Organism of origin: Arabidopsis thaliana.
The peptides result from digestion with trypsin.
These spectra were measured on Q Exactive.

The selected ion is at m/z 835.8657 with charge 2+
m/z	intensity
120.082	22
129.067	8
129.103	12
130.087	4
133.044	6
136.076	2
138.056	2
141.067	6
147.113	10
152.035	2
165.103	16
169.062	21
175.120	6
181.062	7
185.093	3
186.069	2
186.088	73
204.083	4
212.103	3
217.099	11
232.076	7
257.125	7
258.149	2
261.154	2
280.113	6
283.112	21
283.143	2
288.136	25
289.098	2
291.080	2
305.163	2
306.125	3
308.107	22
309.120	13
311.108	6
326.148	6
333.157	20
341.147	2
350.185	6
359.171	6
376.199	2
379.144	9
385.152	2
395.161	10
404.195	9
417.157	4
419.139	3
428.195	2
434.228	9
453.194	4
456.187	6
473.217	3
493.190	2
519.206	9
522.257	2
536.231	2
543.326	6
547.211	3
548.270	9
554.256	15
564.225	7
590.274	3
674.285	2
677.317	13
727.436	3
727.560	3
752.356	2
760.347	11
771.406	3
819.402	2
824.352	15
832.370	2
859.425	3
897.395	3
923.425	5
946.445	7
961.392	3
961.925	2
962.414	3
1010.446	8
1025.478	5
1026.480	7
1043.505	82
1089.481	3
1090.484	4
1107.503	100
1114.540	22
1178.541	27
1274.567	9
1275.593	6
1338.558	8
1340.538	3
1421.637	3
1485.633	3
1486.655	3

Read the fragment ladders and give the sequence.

Precursor at m/z 835.8657 and 2+, hence neutral mass 1669.717 Da.

y series, reading in from the C-terminus, initial value water plus a proton (19.018):
y1 147.113: +128.095 = K
y 434.228: +287.115 = a gap that could be T + W
y 548.270: +114.042 = N
y 677.317: +129.047 = E
y 824.352: +147.035 = M(+15.99)
y 923.425: +99.073 = V
y 1010.446: +87.021 = S
y 1107.503: +97.057 = P
y 1178.541: +71.038 = A
y 1338.558: +160.017 = C(+57.02)
y 1485.633: +147.075 = F
From the final y ion to the full peptide (MH+): 185.09 = a gap that could be A + N, or G + Q

b series read N-terminus first; origin at a proton (1.007):
b2 186.088: +185.081 = a gap that could be A + N, or G + Q
b3 333.157: +147.069 = F
b4 493.190: +160.033 = C(+57.02)
b5 564.225: +71.035 = A

Result: [gap 185.081]FC[Carbamidomethyl]APSVM[Oxidation]EN[gap 287.115]K, incomplete where a mass is shown.

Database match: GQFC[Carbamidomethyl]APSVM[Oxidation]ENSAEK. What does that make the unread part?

Gap 185.081 -> GQ (185.080)
Gap 287.115 -> SAE (287.112)
The whole peptide comes to 1669.708 Da, against 1669.717 measured.

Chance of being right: 0.99
Annotated peaks:
mz,ion
120.082,immonium F
129.103,y1-H2O
130.087,y1-NH3
133.044,immonium C(cam)
147.113,y1
169.062,b2-NH3
185.093,internal PS
186.088,b2
204.083,internal C[Carbamidomethyl]A-CO
232.076,internal C[Carbamidomethyl]A
258.149,y2-H2O
280.113,internal FC[Carbamidomethyl]-CO
305.163,a3
308.107,internal FC[Carbamidomethyl]
333.157,b3
379.144,internal FC[Carbamidomethyl]A
434.228,y4
493.190,b4
522.257,y10-CH4SO²⁺
536.231,a5
548.270,y5
554.256,y10²⁺
564.225,b5
674.285,internal PSVM[Oxidation]EN
677.317,y6
760.347,y7-CH4SO
824.352,y7
859.425,y8-CH4SO
923.425,y8
946.445,y9-CH4SO
1010.446,y9
1043.505,y10-CH4SO
1089.481,y10-H2O
1090.484,y10-NH3
1107.503,y10
1114.540,y11-CH4SO
1178.541,y11
1274.567,y12-CH4SO
1338.558,y12
1421.637,y13-CH4SO
1485.633,y13